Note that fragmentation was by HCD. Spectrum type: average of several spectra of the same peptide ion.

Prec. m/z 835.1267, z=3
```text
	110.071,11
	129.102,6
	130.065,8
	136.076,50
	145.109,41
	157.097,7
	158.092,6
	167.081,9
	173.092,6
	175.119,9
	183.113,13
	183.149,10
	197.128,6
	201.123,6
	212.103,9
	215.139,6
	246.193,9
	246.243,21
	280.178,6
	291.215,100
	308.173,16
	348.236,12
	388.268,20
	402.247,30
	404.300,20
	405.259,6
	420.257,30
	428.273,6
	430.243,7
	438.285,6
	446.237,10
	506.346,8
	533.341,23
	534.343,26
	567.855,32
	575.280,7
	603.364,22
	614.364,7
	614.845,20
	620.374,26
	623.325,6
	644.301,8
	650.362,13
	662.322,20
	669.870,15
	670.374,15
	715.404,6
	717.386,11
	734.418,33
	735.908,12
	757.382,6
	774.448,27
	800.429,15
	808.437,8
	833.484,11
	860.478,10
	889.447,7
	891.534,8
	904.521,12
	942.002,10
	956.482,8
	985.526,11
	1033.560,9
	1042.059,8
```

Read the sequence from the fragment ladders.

The neutral mass calculated from the precursor m/z 835.1267 and charge 3+ is 2502.358 Da.

Reading the y ions from the C-terminus, with water plus a proton (19.018) as the start:
y1 291.215: +272.197 = K(+144.10)
y2 420.257: +129.042 = E
y3 533.341: +113.084 = L/I
y4 620.374: +87.033 = S
y5 734.418: +114.044 = N
y6 833.484: +99.066 = V
y7 904.521: +71.037 = A
y8 1033.560: +129.039 = E
How far from the last y ion to MH+? 1469.81 = an unassigned stretch

With a proton (1.007) as the starting point, the b ladder from the N-terminus reads:
b1 308.173: +307.166 = Y with the terminal +144.10
b3 534.343: +226.170 = tentatively L/I + L/I
b? 956.482: +422.139 = an unassigned stretch

Given the precursor mass, the b ion at 956.482 and the y ion at 1033.560 break bonds that are 514.33 apart: an unassigned stretch

Reading, N- to C-terminus: (itraq4)-Y<gap 226.170><gap 422.139><gap 514.33>EAVNSLEK(itraq4) (unresolved stretches are given as masses). L = Leu or Ile.

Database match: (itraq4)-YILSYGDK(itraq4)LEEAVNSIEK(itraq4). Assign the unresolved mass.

226.170 Da is IL, whose residues add up to 226.168.
422.139 Da is SYGD, whose residues add up to 422.144.
514.33 Da is K(itraq4)LE, whose residues add up to 514.324.
Calculated mass 2502.358 Da; observed 2502.358 Da.

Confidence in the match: 99%
Peaks accounted for: y(1) 291.22; immonium Y 136.08; whole tag 145.11; y(5) 734.42; y(2)-H2O 402.25; y(2) 420.26; y(11)++ 774.45; y(4) 620.37; b(3) 534.34; y(3) 533.34; b(4)-H2O 603.36; b(8)++ 614.85; b(1) 308.17; b(11)++ 800.43; internal LS-H2O 183.11; b(10)++ 735.91; y(7) 904.52; y(15)++ 985.53; y(6) 833.48; y(5)-NH3 717.39; y(14)++ 942.00; y(13)++ 860.48; y(8) 1033.56; a(3) 506.35; y(16)++ 1042.06; b(7) 956.48; internal LS 201.12; a(1) 280.18